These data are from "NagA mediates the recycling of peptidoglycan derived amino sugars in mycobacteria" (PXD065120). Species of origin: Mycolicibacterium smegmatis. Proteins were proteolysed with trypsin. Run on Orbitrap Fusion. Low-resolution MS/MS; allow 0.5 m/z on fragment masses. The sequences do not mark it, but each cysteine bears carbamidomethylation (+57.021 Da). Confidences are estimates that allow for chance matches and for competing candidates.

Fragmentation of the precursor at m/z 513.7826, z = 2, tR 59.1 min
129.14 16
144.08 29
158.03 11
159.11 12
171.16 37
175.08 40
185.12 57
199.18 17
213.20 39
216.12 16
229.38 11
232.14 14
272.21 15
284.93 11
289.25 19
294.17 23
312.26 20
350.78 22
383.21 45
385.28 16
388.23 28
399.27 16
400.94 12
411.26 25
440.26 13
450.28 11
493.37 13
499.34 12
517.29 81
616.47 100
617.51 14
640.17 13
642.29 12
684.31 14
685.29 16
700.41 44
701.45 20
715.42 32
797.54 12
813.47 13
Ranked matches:
1. (-17.03)-QTVVVEVGGR: 99%
Mods: cyclisation to pyroglutamate on the N-terminus
Precursor mass error: +0.1 ppm
Intensity explained: 62%
Backbone bonds with an ion: 8 of 9
Protein's organism: Mycolicibacterium smegmatis
Neutral mass: 1025.551 Da
Stretches of unproven order: Q1-T2
Annotated peaks:
- y1 +R, 175.08
- y2 +G, 232.14
- y3 +G, 289.25
- y4 +V, 388.23
- y5 +E, 517.29
- y6 +V, 616.47
- y7 +V, 715.42
- b2 +(-17.03)-QT, 213.20
- b3 +V, 312.26
- b4 +V, 411.26
- y1-NH3, 158.03
- y3-NH3, 272.21
- y5-H2O, 499.34
- y8-NH3, 797.54
- b3-H2O, 294.17
- b5-NH3, 493.37
- a2, 185.12
- a4, 383.21
- y6 M+1, 617.51